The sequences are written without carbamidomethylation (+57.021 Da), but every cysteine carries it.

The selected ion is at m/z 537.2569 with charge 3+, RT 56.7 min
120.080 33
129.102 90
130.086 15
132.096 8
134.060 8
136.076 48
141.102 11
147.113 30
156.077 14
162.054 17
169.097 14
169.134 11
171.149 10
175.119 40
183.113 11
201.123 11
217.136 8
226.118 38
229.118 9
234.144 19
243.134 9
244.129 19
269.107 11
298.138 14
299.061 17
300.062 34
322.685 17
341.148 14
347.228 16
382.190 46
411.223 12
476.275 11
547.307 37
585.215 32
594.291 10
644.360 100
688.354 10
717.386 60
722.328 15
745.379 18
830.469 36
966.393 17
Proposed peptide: IMHPQDEDPAELSK - firm
Molecular formula: C68H108N18O25S; Monoisotopic mass: 1608.7454 Da; Error: +2.2 ppm; Intensity explained: 49%; Bond coverage: 8 of 13; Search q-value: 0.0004; Source protein: Membrane associated histidine-rich protein 1a (PBANKA_1145800, A0A509ALB6); Species: Plasmodium berghei
Peak labels: y6 644.360 | y1-H2O 129.102 | b3 382.190 | y5 547.307 | PQDED internal 585.215 | y1 147.113 | y2 234.144 | y6++ 322.685 | b8 966.393 | y3 347.228 | y1-NH3 130.086 | b6 722.328 | PQD internal 341.148 | PAE internal 298.138 | PAEL internal 411.223 | y4 476.275 | a2 217.136

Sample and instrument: The protein sample was treated with trypsin for digestion. The mass spectrometer was Q Exactive Plus.